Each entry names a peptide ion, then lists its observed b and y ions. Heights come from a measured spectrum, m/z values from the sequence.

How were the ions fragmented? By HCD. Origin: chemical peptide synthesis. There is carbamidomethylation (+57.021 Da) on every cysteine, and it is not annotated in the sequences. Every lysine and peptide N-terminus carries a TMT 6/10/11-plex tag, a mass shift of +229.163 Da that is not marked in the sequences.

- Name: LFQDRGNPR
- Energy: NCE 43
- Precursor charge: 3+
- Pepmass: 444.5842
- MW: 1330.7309
175.12 (int. 100) "y1",
272.17 (int. 58) "y2",
300.17 (int. 54) "y5++",
343.25 (int. 93) "b1",
386.21 (int. 8) "y3",
443.24 (int. 65) "y4",
445.26 (int. 71) "b5++",
473.77 (int. 11) "b6++",
490.32 (int. 47) "b2",
495.25 (int. 15) "y8++",
530.79 (int. 28) "b7++",
618.38 (int. 10) "b3",
733.41 (int. 16) "b4"
$$$$

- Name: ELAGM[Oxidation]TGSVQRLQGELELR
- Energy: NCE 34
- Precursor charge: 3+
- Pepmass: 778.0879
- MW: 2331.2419
175.12 (int. 44) "y1",
288.20 (int. 100) "y2",
359.21 (int. 31) "b1",
472.30 (int. 12) "b2",
530.33 (int. 19) "y4",
543.33 (int. 12) "b3",
600.36 (int. 6) "b4",
716.39 (int. 12) "y6",
742.91 (int. 38) "y13++",
844.45 (int. 6) "y7",
901.97 (int. 6) "b15++",
957.54 (int. 6) "y8",
1023.03 (int. 19) "b17++"
$$$$

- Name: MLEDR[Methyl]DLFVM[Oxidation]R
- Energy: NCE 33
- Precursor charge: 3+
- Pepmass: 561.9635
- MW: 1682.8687
175.12 (int. 50) "y1",
322.15 (int. 2) "y2",
361.21 (int. 16) "b1",
421.22 (int. 7) "y3",
444.74 (int. 13) "b5++",
474.29 (int. 18) "b2",
483.76 (int. 38) "y7++",
502.26 (int. 57) "b6++",
558.80 (int. 22) "b7++",
568.29 (int. 14) "y4",
603.34 (int. 100) "b3",
632.33 (int. 56) "b8++",
662.34 (int. 4) "y10++",
681.38 (int. 18) "y5",
681.87 (int. 60) "b9++",
718.36 (int. 51) "b4",
755.39 (int. 21) "b10++",
796.40 (int. 7) "y6"
$$$$